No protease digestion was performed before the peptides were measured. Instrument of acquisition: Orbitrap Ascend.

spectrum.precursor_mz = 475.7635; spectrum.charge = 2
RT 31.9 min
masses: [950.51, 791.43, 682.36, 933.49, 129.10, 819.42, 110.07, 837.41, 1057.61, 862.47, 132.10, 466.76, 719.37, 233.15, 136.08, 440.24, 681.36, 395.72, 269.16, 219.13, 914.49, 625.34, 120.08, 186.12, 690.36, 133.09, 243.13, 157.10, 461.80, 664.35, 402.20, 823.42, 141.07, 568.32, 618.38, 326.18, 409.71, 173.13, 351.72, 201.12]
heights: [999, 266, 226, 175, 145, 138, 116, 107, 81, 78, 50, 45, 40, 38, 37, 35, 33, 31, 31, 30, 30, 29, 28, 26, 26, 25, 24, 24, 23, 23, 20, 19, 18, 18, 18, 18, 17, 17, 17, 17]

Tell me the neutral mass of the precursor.
The value is 949.512 Da, the product of (m/z − 1.00728) and 2.

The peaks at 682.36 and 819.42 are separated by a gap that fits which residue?
The interval measures 137.06 and matches histidine (H), residue mass 137.06.

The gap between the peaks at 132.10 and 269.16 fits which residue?
The separation is 137.06, consistent with histidine (H) at residue mass 137.06.

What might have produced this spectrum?
NPRSLGGHL, 99%

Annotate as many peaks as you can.
110.07,immonium H
132.10,y1
269.16,y2
326.18,y3
466.76,precursor-H2O++
568.32,b5
625.34,b6
664.35,b7-H2O
682.36,b7
791.43,a8
819.42,b8
950.51,precursor